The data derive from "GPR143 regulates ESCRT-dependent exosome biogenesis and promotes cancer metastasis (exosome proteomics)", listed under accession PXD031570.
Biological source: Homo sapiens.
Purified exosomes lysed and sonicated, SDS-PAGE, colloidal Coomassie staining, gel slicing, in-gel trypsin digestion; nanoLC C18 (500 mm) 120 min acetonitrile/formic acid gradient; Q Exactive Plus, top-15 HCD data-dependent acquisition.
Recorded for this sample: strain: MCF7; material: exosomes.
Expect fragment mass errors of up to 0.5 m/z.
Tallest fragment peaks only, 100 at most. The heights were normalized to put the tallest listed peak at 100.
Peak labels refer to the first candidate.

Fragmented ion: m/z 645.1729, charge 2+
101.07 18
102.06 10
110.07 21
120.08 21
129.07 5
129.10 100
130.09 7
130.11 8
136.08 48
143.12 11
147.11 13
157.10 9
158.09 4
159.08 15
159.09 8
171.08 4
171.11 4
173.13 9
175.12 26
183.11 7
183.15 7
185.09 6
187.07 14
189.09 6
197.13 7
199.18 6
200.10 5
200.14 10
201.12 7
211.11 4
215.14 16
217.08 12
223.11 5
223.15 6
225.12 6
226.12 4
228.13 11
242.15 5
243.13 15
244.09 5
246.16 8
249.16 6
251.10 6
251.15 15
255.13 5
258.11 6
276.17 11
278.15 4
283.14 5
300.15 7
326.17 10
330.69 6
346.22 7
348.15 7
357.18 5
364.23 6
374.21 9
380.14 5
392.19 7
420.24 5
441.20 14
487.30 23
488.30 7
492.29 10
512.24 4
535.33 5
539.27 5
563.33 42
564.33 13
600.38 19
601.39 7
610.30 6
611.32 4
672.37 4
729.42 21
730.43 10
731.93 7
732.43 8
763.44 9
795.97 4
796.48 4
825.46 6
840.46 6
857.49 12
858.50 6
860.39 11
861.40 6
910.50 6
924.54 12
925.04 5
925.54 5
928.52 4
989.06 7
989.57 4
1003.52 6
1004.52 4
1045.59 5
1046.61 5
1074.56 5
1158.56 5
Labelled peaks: no assignments
Putative peptide: no confident match
Precursor neutral mass: 1288.331 Da